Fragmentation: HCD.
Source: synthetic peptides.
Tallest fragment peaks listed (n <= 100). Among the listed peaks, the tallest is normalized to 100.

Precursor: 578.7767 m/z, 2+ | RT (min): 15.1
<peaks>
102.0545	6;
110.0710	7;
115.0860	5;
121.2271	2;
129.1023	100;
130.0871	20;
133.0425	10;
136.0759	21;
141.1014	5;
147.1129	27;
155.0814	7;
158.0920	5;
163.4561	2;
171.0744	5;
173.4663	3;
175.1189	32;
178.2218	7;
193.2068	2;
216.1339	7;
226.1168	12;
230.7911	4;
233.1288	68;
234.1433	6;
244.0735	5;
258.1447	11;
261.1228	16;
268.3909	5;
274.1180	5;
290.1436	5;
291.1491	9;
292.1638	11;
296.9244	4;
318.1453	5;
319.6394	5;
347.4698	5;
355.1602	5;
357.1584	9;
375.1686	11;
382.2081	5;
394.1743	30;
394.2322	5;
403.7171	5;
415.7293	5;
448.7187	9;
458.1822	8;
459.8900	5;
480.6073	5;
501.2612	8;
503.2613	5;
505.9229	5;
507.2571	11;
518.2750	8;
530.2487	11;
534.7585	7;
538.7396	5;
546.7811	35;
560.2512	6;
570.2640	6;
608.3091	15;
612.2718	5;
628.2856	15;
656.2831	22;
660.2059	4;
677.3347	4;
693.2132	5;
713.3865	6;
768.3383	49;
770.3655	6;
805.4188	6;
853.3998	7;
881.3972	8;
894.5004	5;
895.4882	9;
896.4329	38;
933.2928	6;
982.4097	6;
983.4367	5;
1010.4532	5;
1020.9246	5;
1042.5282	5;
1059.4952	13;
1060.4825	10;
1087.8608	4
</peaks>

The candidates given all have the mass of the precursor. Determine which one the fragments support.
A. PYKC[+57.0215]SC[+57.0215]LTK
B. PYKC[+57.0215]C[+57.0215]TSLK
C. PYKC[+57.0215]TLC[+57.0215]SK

Pick C, PYKC[+57.0215]TLC[+57.0215]SK.

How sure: 99%
Fragment assignments: y1-H2O (129.1023) | a2 (233.1288) | y6 (768.3383) | y7 (896.4329) | y3 (394.1743) | y1 (147.1129) | imm(Y) (136.0759) | y1-NH3 (130.0871) | b2 (261.1228) | y5 (608.3091) | y8 (1059.4952) | int C[+57.0215]TL (375.1686) | y4 (507.2571) | y8(2+) (530.2487) | imm(C(cam)) (133.0425) | y7(2+) (448.7187) | int C[+57.0215]TL-H2O (357.1584) | y2-H2O (216.1339) | y2 (234.1433) | p-NH3(2+) (570.2640) | int KC[+57.0215]TL (503.2613) | b8 (1010.4532)